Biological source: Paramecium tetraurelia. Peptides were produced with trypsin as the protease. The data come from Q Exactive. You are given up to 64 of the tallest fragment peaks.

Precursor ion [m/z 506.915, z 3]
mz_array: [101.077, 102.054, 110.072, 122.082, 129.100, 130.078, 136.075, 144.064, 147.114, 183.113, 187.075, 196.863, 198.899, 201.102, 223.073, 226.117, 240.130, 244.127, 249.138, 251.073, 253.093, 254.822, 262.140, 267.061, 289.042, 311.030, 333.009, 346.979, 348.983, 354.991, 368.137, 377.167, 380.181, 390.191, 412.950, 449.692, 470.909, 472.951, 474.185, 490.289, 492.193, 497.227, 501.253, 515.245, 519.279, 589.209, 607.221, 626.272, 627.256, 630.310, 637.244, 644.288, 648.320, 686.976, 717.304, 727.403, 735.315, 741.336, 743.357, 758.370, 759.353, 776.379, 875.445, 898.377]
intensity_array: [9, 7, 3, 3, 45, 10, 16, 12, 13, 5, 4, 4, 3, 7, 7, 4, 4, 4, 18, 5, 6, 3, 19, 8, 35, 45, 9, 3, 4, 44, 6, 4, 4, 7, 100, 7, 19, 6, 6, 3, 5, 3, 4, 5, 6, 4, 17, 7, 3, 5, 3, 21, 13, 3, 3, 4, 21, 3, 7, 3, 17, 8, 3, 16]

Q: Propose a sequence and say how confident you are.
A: KAEEGEVQEEKDK
Assignment confidence: secure

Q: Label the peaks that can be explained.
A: y1+ +K 147.114, y2+ +D 262.140, y4+ +EK 519.279, y5+ +E 648.320, y6+ +Q 776.379, y7+ +V 875.445, b5+ 515.245, b6+ +E 644.288, b7+ +V 743.357, y2-H2O+ 244.127, y5-H2O+ 630.310, y6-H2O+ 758.370, y6-NH3+ 759.353, y6-NH3++ 380.181, b2-NH3+ 183.113, b6-NH3+ 627.256, imm E 102.054

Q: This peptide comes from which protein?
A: Histidine kinase/HSP90-like ATPase domain-containing protein (GSPATT00027802001, A0BE04), residues 236 to 248 (other genes whose proteins hold it: 4).

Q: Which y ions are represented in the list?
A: y1, y2, y4, y5, y6 and y7.